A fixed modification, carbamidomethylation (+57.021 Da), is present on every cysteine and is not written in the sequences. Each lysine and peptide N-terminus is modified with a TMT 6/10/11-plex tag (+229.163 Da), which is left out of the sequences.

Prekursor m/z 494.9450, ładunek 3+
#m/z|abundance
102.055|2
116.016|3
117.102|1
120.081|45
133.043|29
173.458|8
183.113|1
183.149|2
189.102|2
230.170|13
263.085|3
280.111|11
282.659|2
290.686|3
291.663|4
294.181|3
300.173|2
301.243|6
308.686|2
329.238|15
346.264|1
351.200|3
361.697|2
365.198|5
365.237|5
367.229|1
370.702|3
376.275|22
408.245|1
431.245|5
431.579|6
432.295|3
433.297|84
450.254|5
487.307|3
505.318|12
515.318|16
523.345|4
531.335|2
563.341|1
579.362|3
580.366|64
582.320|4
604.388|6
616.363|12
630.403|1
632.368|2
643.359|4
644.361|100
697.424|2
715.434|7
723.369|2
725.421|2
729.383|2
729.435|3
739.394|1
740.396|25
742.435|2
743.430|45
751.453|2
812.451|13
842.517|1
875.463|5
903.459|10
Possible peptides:
* VWEVCFGK, probability 0.99
Modified residues: only the fixed ones | Chemical formula: C64[13C]8H109N13[15N]2O16S | Precursor error: +1.7 ppm | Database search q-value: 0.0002 | Protein: Transducin beta-like protein 2 (TBL2, Q9Y4P3) | Protein positions: 255-262 | Taxon: Homo sapiens | Stretches of unproven order: none
Assignments:
mz,ion
102.06,imm(E)
120.08,imm(F)
133.04,imm(C(cam))
230.17,intact tag
290.69,y3++
301.24,a1+
329.24,b1+
370.70,y4++
376.28,y1+
433.30,y2+
515.32,b2+
563.34,y3-NH3+
580.37,y3+
616.36,a3+
644.36,b3+
715.43,a4+
723.37,y4-NH3+
725.42,b4-H2O+
740.40,y4+
743.43,b4+
875.46,a5+
903.46,b5+

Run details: The sample is from Homo sapiens. Experimental condition: material: sperm from semen; clinical group: normal. Enzyme used for proteolysis: trypsin. Recorded with HCD fragmentation (instrument: Orbitrap Fusion).